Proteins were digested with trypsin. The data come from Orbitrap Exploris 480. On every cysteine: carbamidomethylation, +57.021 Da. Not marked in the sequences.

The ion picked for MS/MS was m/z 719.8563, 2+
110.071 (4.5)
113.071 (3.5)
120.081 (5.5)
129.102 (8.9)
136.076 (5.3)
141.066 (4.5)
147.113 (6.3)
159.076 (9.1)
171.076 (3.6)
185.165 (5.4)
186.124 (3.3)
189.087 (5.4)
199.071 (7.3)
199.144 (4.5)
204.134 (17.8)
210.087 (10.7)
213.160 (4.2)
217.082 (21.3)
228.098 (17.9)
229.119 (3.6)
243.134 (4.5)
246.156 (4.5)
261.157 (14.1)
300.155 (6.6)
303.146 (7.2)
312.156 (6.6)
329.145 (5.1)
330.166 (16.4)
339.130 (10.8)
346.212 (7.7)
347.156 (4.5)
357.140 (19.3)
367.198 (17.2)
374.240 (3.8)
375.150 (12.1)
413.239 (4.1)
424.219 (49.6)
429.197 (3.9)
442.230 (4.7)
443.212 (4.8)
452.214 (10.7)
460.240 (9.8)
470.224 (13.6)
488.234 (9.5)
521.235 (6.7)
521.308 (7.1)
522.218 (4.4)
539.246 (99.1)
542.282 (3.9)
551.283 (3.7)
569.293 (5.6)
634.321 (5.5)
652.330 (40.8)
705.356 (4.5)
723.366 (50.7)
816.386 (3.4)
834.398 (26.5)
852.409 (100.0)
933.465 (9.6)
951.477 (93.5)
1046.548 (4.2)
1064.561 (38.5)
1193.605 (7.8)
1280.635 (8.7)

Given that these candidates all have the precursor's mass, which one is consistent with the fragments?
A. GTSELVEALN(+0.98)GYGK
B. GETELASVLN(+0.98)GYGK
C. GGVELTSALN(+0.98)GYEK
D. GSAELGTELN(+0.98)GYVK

Answer: A

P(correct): 99%
Peak assignments:
852.409: y8
539.246: y5
951.477: y9
723.366: y7
424.219: y4
652.330: y6
1064.561: y10
834.398: y8-H2O
217.082: int SE
357.140: b4-H2O
228.098: b3-H2O
204.134: y2
367.198: y3
330.166: int SEL
470.224: b5-H2O
375.150: b4
460.240: a5
933.465: y9-H2O
488.234: b5
159.076: b2
129.102: y1-H2O
1280.635: y12
1193.605: y11
199.071: int SE-H2O
300.155: int VEA
312.156: int SEL-H2O
147.113: y1
569.293: b6-H2O
189.087: int TS
185.165: int LV-CO
136.076: Y immonium
243.134: int EL
347.156: a4
141.066: b2-H2O
522.218: y5-NH3
213.160: int LV
1046.548: y10-H2O
413.239: int LVEA
429.197: int EALN(+0.98)
229.119: int VE
171.076: int TS-H2O
186.124: y2-H2O